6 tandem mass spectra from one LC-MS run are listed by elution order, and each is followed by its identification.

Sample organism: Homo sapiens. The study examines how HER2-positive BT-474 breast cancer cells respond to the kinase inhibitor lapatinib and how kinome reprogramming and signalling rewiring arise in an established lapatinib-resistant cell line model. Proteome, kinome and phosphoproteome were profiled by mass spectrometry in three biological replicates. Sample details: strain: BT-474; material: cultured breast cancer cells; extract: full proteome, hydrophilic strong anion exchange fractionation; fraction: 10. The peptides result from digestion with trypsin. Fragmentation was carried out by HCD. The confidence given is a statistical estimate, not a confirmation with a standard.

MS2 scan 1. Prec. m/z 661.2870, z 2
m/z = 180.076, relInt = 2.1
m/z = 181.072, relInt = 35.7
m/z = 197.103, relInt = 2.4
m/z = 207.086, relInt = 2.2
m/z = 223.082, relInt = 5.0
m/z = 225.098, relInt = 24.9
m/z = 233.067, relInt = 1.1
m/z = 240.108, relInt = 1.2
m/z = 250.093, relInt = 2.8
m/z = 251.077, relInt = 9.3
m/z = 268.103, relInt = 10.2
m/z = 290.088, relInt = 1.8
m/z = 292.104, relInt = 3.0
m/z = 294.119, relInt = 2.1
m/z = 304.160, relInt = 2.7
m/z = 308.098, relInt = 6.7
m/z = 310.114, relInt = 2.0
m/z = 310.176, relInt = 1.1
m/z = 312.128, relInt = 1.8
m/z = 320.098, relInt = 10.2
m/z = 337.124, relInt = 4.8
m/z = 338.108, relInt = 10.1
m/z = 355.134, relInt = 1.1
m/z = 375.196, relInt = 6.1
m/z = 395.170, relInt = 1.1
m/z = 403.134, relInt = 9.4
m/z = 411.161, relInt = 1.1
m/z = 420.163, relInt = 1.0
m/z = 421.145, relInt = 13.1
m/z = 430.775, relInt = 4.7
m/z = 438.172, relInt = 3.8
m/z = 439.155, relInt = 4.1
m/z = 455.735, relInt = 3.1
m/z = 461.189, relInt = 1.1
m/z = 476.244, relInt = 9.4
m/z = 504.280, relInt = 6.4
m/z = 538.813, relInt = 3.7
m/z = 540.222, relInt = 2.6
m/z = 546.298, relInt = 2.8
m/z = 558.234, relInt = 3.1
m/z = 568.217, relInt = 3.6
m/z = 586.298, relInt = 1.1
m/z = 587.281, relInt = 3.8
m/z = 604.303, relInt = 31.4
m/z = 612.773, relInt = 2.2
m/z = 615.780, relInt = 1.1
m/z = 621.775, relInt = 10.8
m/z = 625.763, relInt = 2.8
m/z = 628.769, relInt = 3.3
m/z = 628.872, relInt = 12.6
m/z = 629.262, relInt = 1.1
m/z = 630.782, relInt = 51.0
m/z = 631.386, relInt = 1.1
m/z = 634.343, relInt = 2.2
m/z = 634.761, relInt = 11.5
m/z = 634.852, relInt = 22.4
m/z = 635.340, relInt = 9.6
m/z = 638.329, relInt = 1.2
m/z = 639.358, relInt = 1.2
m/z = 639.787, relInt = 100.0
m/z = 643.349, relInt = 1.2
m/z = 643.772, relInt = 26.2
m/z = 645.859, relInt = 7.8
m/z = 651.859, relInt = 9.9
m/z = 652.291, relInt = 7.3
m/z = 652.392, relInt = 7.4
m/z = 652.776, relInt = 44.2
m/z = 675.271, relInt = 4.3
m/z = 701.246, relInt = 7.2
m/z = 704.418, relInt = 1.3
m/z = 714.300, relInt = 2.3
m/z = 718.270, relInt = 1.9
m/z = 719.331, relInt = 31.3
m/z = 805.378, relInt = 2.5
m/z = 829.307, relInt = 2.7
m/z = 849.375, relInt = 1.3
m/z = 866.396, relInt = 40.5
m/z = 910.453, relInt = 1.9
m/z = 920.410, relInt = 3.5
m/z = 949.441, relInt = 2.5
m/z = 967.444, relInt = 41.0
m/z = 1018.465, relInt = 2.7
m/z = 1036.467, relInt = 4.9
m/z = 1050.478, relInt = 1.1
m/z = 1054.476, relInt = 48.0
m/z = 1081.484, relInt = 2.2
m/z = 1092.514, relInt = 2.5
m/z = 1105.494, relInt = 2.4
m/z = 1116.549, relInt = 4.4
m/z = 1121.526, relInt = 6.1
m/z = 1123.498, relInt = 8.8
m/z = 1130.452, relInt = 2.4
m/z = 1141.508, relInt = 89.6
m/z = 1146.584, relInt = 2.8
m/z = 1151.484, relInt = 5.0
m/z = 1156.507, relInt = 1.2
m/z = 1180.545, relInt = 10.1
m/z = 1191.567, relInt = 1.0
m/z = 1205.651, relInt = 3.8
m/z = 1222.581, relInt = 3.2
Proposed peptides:
* [Carbamyl]-HSSTFDQTAER: 90%
Annotation:
304.160,y2
375.196,y3
476.244,y4
604.303,y5
719.331,y6
866.396,y7
967.444,y8
1054.476,y9
1141.508,y10
181.072,b1
268.103,b2
355.134,b3
718.270,b6
586.298,y5-18
587.281,y5-17
849.375,y7-17
949.441,y8-18
1036.467,y9-18
1123.498,y10-18
250.093,b2-18
337.124,b3-18
438.172,b4-18
829.307,b7-17
240.108,a2
652.776,prec-17^2+

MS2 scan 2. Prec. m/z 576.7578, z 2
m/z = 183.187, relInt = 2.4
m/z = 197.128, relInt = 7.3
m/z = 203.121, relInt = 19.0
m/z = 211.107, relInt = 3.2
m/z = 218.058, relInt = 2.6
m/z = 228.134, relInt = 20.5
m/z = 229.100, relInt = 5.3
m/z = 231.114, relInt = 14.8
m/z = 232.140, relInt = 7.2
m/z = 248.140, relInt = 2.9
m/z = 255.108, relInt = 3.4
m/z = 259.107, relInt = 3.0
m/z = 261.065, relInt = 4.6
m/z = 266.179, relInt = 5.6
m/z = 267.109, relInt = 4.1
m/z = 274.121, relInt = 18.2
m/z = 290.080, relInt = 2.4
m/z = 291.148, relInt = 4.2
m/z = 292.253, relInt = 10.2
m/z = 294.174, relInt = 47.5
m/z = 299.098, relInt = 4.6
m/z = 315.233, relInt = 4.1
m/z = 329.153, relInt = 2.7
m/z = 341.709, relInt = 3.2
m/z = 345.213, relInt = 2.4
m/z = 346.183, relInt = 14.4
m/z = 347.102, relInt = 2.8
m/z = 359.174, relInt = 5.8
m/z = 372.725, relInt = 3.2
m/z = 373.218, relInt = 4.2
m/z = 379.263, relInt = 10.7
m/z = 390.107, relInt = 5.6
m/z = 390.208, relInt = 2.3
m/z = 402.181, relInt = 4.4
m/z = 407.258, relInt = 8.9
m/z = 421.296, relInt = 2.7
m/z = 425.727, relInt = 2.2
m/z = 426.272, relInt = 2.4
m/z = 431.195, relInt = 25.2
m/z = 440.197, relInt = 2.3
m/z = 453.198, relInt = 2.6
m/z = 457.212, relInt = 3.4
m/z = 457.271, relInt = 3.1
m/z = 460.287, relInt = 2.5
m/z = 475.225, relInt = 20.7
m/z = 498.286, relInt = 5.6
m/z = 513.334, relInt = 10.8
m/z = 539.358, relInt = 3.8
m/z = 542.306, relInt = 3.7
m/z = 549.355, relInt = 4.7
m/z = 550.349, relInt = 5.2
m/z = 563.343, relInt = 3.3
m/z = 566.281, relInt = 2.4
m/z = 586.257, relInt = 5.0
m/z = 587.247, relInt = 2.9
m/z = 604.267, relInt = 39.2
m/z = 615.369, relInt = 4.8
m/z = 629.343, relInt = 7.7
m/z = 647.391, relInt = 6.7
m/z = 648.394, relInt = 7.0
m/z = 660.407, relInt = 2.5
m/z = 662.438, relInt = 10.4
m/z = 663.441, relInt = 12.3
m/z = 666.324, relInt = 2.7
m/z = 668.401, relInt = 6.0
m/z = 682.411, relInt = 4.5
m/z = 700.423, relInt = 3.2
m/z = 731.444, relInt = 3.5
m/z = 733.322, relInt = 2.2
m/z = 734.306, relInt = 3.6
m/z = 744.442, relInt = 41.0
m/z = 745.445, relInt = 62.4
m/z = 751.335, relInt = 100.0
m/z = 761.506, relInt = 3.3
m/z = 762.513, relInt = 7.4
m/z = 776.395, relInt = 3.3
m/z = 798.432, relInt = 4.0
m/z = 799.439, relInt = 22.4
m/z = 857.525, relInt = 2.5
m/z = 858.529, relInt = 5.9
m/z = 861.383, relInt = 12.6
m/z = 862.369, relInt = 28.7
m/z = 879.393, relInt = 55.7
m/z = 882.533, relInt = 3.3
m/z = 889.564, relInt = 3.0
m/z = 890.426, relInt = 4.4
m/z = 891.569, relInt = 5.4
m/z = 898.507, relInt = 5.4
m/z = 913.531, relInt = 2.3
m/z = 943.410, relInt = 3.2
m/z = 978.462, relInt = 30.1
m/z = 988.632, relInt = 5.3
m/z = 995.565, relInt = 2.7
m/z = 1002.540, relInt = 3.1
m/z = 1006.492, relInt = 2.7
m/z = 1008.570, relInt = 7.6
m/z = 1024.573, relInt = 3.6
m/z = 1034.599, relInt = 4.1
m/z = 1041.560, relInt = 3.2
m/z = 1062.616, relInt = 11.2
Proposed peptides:
* [Carbamyl]-MVQFEENGR: 99%
Annotation:
232.140,y2
346.183,y3
475.225,y4
604.267,y5
751.335,y6
879.393,y7
440.197,y7^2+
978.462,y8
274.121,b2
402.181,b3
329.153,y3-17
457.212,y4-18
586.257,y5-18
733.322,y6-18
734.306,y6-17
861.383,y7-18
862.369,y7-17
431.195,y7-18^2+

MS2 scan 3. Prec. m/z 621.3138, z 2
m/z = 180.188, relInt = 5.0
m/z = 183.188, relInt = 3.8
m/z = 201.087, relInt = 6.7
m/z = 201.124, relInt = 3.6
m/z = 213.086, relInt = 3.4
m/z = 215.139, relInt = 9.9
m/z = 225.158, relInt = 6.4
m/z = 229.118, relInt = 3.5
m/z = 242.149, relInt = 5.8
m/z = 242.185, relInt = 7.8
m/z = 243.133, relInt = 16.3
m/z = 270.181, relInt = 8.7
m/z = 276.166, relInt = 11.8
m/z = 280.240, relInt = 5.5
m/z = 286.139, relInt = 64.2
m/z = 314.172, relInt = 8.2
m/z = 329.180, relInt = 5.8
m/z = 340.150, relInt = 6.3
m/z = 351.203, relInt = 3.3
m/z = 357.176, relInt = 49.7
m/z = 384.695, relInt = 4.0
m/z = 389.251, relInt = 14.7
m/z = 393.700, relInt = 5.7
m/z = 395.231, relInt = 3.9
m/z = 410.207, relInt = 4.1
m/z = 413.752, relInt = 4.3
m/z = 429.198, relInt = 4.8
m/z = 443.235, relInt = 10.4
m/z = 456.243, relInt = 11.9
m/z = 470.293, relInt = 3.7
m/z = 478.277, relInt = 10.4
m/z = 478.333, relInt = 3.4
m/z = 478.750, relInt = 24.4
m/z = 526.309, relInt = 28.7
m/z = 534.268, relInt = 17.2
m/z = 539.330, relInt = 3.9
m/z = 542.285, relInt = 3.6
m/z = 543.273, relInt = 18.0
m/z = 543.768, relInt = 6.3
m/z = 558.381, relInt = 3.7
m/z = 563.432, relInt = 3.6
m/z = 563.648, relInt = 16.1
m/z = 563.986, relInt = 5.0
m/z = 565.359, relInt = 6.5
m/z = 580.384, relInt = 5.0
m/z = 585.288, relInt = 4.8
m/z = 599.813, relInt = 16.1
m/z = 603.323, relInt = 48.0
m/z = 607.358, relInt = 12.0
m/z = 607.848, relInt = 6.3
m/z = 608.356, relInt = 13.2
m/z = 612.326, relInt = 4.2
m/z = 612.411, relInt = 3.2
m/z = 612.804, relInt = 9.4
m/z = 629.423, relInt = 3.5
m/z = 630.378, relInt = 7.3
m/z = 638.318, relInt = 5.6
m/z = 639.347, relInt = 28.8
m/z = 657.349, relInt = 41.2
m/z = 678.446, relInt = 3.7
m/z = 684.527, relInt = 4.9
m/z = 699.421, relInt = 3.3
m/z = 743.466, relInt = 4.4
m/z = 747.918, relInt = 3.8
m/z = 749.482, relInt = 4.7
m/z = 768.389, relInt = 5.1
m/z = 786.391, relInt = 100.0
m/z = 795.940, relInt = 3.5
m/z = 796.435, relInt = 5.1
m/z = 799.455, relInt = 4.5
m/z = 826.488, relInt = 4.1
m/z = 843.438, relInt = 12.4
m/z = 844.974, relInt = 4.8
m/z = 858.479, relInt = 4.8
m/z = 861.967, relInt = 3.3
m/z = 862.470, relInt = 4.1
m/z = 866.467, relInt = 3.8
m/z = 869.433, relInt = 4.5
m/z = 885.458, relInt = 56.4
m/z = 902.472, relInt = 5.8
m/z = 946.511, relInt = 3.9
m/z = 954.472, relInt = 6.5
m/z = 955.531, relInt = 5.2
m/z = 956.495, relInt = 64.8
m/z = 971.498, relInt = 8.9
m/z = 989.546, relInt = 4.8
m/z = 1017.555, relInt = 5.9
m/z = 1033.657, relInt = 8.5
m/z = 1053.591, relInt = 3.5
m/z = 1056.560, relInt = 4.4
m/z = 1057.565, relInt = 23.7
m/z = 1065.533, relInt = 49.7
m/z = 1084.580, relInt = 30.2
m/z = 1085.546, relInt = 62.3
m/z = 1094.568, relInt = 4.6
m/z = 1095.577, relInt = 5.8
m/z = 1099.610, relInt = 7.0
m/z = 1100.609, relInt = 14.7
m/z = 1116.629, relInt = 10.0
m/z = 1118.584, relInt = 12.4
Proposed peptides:
* [Carbamyl]-IEAVEMHLTR: 90%
Annotation:
276.166,y2
389.251,y3
526.309,y4
657.349,y5
329.180,y5^2+
786.391,y6
393.700,y6^2+
885.458,y7
443.235,y7^2+
956.495,y8
478.750,y8^2+
1085.546,y9
543.273,y9^2+
286.139,b2
357.176,b3
456.243,b4
585.288,b5
534.268,b9^2+
768.389,y6-18
384.695,y6-18^2+
612.804,prec-17^2+
201.087,internal-EA
201.124,internal-VE-28
215.139,internal-LT
229.118,internal-VE
429.198,internal-EAVE

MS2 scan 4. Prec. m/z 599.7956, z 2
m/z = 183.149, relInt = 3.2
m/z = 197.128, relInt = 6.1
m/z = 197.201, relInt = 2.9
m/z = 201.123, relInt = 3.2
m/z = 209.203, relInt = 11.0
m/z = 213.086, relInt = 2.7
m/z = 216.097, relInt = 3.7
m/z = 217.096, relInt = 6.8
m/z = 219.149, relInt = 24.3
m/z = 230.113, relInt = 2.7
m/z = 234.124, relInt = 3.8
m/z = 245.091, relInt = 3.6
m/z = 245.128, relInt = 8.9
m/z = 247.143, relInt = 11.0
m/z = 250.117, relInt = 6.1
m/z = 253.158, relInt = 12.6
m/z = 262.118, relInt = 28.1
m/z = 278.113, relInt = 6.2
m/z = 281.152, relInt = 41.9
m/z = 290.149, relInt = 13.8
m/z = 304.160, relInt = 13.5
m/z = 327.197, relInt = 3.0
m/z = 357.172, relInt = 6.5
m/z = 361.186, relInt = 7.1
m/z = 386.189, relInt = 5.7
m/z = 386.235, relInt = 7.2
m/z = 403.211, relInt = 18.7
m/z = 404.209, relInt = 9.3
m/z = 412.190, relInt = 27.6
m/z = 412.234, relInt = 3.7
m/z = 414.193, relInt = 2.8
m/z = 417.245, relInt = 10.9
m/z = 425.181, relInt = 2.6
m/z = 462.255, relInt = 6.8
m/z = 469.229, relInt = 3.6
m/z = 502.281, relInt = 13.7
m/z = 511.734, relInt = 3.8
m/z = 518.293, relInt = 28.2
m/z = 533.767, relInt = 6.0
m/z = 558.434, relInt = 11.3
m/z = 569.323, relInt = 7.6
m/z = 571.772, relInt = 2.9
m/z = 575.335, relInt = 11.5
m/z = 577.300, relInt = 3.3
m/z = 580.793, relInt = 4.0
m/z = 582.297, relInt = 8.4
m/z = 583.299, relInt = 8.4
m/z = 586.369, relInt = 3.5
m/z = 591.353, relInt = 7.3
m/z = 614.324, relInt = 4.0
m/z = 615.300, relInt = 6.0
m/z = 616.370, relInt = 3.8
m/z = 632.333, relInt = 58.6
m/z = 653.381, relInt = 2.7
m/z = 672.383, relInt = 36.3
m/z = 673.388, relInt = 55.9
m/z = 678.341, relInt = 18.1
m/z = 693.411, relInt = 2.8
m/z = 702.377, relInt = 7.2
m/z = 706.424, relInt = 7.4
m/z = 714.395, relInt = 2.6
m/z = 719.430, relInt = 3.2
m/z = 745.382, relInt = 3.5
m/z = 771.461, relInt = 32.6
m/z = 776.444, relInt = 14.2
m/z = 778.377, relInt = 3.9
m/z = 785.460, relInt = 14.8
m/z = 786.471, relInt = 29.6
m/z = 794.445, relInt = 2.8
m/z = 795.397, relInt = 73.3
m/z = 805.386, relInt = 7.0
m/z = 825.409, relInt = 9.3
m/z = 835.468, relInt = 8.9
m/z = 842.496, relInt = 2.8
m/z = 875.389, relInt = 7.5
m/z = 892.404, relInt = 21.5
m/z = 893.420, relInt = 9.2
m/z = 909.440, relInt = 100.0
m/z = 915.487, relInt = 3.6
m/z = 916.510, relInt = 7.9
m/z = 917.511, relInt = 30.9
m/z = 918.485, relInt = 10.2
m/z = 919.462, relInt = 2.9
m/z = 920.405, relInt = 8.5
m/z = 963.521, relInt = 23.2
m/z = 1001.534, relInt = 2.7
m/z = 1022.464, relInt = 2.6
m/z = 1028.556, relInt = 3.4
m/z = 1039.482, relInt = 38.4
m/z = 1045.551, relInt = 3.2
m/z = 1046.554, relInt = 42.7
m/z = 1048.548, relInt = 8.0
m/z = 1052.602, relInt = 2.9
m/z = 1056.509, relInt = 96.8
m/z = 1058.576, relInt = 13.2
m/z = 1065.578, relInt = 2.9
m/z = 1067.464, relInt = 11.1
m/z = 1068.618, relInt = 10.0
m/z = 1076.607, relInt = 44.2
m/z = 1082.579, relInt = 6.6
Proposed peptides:
* [Carbamyl]-VFNYNTLER: 99%
Annotation:
304.160,y2
417.245,y3
518.293,y4
632.333,y5
795.397,y6
909.440,y7
1056.509,y8
290.149,b2
614.324,y5-18
778.377,y6-17
1039.482,y8-17
425.181,internal-FNY

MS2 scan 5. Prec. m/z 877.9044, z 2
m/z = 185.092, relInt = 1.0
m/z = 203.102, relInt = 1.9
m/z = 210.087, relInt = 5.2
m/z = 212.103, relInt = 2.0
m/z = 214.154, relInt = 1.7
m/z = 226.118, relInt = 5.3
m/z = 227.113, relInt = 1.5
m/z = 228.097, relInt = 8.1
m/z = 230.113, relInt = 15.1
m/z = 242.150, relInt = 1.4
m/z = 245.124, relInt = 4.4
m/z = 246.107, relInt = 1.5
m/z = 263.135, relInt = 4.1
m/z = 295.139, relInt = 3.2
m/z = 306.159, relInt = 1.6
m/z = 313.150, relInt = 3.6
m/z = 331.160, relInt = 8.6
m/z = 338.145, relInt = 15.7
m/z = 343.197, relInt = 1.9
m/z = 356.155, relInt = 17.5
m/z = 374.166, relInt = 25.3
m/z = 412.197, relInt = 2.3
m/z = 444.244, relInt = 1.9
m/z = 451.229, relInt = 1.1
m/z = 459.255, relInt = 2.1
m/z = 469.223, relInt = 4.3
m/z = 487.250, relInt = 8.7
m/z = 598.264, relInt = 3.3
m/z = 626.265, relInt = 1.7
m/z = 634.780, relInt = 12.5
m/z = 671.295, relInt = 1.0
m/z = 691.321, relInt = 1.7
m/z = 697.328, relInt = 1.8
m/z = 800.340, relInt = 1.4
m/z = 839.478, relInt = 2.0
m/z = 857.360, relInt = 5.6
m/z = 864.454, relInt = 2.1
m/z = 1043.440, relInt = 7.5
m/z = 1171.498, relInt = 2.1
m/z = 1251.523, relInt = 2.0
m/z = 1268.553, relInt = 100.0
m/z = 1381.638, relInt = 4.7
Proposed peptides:
* [Carbamyl]-TTQIPQWC[Carbamidomethyl]VEYMR: 99%
Annotation:
306.159,y2
469.223,y3
598.264,y4
697.328,y5
857.360,y6
1043.440,y7
1171.498,y8
1268.553,y9
634.780,y9^2+
1381.638,y10
691.321,y10^2+
246.107,b2
374.166,b3
487.250,b4
1251.523,y9-17
626.265,y9-17^2+
228.097,b2-18
356.155,b3-18
459.255,a4
212.103,internal-TQ-18
214.154,internal-QI-28
226.118,internal-PQ
230.113,internal-TQ
242.150,internal-QI
343.197,internal-TQI
412.197,internal-PQW
671.295,internal-PQWC[Carbamidomethyl]V
800.340,internal-PQWC[Carbamidomethyl]VE

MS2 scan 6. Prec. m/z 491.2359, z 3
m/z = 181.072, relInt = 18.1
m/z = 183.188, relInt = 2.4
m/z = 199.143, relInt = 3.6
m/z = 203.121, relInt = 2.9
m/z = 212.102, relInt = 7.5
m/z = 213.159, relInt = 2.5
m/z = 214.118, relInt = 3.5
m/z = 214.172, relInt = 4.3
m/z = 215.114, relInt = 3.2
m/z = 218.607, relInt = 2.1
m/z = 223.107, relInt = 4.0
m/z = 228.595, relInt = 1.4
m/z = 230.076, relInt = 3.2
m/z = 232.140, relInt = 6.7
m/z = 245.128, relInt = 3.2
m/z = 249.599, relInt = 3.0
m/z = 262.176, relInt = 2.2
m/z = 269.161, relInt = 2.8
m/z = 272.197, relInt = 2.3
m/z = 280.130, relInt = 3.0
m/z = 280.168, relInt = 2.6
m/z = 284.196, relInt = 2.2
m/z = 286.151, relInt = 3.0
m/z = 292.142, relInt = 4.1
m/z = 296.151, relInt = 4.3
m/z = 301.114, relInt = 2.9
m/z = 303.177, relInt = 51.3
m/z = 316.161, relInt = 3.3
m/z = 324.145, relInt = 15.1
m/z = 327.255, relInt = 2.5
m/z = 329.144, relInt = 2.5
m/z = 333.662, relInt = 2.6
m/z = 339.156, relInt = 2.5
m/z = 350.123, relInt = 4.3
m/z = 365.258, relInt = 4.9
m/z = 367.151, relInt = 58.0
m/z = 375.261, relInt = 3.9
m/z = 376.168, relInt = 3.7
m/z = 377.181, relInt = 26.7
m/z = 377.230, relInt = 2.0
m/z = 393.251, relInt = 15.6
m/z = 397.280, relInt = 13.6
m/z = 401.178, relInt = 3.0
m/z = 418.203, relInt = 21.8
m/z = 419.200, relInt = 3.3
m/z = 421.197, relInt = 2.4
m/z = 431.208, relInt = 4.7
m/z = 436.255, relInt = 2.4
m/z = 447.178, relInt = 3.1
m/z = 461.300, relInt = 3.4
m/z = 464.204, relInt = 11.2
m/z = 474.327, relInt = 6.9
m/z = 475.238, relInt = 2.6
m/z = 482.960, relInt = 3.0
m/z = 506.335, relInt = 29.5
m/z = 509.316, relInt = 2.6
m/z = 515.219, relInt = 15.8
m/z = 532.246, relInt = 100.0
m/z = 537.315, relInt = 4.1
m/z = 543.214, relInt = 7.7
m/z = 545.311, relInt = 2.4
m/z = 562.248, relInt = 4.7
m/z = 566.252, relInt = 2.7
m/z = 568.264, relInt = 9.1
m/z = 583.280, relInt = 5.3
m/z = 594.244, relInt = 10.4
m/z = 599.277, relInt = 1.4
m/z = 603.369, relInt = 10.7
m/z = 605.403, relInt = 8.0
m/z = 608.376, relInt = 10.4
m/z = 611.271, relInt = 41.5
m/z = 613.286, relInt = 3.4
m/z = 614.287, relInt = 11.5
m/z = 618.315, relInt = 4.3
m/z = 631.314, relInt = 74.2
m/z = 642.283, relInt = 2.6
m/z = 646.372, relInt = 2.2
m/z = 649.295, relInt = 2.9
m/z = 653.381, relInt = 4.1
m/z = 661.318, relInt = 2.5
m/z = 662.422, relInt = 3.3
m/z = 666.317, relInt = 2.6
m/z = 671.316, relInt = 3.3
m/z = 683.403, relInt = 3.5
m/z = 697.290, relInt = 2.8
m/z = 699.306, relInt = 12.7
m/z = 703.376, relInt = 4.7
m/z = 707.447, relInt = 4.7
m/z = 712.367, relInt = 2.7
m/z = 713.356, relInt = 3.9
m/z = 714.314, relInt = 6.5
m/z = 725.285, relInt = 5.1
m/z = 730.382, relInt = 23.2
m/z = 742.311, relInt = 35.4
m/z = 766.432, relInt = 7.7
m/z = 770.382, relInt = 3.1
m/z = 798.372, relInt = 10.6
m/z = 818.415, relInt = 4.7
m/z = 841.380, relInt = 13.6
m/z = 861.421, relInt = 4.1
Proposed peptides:
* [Carbamyl]-HWPFMVVNDAGR: 99%
Annotation:
232.140,y2
303.177,y3
418.203,y4
532.246,y5
631.314,y6
316.161,y6^2+
730.382,y7
861.421,y8
181.072,b1
367.151,b2
464.204,b3
611.271,b4
742.311,b5
841.380,b6
421.197,b6^2+
649.295,b11^2+
215.114,y2-17
286.151,y3-17
401.178,y4-17
515.219,y5-17
614.287,y6-17
712.367,y7-18
713.356,y7-17
339.156,a2
583.280,a4
714.314,a5
199.143,internal-VV
214.118,internal-VN
230.076,internal-ND
245.128,internal-PF
301.114,internal-NDA
329.144,internal-VND
376.168,internal-PFM
431.208,internal-WPF
475.238,internal-PFMV
562.248,internal-WPFM